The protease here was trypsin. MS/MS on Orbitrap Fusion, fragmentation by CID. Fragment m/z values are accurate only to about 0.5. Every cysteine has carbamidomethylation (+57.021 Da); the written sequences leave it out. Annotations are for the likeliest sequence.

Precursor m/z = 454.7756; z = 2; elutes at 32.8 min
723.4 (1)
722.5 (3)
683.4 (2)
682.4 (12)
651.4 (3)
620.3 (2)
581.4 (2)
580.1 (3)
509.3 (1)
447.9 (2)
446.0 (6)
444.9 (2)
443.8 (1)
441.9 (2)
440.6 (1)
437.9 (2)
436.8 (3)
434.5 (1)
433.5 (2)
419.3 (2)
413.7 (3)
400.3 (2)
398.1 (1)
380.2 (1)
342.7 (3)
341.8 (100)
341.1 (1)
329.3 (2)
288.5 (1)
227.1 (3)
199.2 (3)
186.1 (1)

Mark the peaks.
400.3 [y4] | 682.4 [y7] | 341.8 [y7++] | 227.1 [b2] | 199.2 [a2] | 446.0 [p-H2O++] | 683.4 [y7 iso1]

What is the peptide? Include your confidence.
LLPNAAPGR
Estimated probability: 98%

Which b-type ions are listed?
b2.

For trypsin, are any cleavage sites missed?
It has none.

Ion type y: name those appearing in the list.
y4 and y7.

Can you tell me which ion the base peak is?
The m/z 341.8 peak is y7++, meaning the last 7 residues (PNAAPGR), charge 2+.